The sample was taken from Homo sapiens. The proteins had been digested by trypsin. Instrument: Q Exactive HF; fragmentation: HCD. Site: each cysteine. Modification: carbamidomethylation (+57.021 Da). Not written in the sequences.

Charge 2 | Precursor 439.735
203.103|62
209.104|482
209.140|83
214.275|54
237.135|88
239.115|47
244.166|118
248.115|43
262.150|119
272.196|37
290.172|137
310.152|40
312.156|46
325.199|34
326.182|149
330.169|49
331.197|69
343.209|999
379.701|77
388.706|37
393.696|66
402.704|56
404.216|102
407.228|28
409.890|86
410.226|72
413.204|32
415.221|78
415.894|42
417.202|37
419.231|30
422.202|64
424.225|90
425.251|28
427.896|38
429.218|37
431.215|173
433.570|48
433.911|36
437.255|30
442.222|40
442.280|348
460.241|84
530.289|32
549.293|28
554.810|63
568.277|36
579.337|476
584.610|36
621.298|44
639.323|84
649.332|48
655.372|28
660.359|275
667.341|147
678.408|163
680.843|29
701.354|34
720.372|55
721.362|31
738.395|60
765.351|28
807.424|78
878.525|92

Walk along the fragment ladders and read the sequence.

Precursor m/z = 439.735, charge = 2+, neutral mass = 877.455 Da.

Reading from the C-terminal end, the y series starts at water plus a proton (19.018):
y2 244.166: +225.148 = possibly K + P
y3 331.197: +87.031 = S
y4 460.241: +129.044 = E
y? 660.359: +200.118 = possibly L/I + S, or T + V
y? 807.424: +147.065 = F
From the last y ion to the whole peptide (MH+): 71.04 = A

Together the steps give AF[200.118 Da]ES[225.148 Da], with each open stretch written as its mass.

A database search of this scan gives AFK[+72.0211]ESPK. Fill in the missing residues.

- K[+72.0211]: calculated 200.116, observed 200.118
- PK: calculated 225.148, observed 225.148
Calculated mass 877.455 Da; observed 877.455 Da.

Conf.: very likely
Peak assignments:
- y2, 244.166
- y3, 331.197
- y4, 460.241
- y5, 660.359
- y6, 807.424
- y6^2, 404.216
- b3, 419.231
- prec-17^2, 431.215